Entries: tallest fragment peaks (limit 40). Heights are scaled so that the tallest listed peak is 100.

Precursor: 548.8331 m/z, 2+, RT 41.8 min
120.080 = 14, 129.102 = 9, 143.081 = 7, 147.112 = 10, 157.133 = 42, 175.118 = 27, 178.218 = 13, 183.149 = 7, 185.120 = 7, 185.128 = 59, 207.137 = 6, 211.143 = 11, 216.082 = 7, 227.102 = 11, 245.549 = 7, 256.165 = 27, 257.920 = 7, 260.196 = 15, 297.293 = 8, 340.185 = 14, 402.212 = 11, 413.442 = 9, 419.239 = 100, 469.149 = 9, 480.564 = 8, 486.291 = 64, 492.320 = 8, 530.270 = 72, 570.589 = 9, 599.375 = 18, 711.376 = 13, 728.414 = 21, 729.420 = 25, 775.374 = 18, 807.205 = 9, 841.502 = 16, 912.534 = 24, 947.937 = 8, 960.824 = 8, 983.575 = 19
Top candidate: IAAIEIPEIK
Match confidence: 0.99
Also possible: none found
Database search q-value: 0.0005
Taxon: Flavobacterium johnsoniae
Precursor neutral mass: 1095.652 Da
Stretches of unproven order: P7-E8
Peak labels: {"y1": 147.112, "y2": 260.196, "y4": 486.291, "y5": 599.375, "y6": 728.414, "y7": 841.502, "y8": 912.534, "y9": 983.575, "b2": 185.128, "b3": 256.165, "y1-H2O": 129.102, "a2": 157.133, "internal AA": 143.081, "internal IP-CO": 183.149, "internal IP": 211.143, "internal PE": 227.102, "internal EIP": 340.185}

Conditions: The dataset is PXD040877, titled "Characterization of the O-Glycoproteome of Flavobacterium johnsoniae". The specimen is from Flavobacterium johnsoniae UW101. The protease here was trypsin. Recorded on Orbitrap Fusion Lumos.